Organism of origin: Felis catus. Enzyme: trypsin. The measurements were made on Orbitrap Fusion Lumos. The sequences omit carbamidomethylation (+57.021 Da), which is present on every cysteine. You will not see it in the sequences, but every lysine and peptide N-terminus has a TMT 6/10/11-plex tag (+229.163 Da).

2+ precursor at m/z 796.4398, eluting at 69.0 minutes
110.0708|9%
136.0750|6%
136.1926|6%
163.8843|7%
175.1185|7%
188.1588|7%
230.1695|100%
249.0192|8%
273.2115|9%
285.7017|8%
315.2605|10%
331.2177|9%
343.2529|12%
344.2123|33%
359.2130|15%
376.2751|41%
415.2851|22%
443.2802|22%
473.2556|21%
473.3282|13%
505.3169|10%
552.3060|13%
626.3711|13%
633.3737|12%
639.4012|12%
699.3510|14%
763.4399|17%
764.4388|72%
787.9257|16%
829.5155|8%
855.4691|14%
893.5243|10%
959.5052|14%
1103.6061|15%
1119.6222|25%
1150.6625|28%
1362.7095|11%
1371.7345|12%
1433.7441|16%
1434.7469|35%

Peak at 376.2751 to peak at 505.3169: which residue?
The match is glutamate (E): gap 129.0418, residue mass 129.0426.

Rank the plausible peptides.
ENPEFLQEK
Estimated probability: 0.99
Could also be: none

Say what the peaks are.
tag ion = 230.1695; a1 = 331.2177; b1 = 359.2130; y1 = 376.2751; b2 = 473.2556; y2 = 505.3169; y3 = 633.3737; b4 = 699.3510; precursor-NH3^2 = 787.9257; y5 = 893.5243; b6 = 959.5052; y7 = 1119.6222

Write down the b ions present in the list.
b1, b2, b4 and b6.